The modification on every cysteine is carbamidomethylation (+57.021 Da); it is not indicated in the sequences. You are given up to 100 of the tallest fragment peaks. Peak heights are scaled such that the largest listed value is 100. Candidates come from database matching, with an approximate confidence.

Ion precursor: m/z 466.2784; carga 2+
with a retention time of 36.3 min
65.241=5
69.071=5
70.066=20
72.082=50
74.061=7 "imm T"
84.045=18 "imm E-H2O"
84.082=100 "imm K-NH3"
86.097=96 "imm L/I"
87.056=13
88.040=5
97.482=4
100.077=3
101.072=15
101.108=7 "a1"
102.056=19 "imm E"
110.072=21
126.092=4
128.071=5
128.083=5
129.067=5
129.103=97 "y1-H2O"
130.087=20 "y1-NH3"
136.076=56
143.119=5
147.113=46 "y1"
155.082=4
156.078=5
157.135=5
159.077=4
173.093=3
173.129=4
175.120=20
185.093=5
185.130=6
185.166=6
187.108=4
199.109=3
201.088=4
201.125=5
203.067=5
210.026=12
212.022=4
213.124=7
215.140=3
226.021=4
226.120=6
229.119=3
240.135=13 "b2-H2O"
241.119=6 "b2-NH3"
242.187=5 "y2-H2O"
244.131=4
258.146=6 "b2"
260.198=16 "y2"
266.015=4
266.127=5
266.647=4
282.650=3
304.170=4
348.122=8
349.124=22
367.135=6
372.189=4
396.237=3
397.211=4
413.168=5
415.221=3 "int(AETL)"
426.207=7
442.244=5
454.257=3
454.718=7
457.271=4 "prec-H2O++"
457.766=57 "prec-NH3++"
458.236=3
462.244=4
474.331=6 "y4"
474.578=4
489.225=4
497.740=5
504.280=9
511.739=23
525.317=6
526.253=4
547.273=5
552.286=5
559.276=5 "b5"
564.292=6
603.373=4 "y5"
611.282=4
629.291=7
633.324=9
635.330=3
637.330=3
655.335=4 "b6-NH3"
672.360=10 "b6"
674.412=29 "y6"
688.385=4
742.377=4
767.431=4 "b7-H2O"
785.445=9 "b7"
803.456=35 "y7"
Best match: KEAETLLK, probability 0.99
Modified residues: none
Molecular formula: C41H74N10O14
Intensity explained: 53%
Bonds covered: 7 of 7
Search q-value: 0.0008
Observed mass: 930.542 Da
Order not shown by the fragments: none

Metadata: The digesting enzyme was trypsin. Mass spectrometer Q Exactive, fragmentation HCD.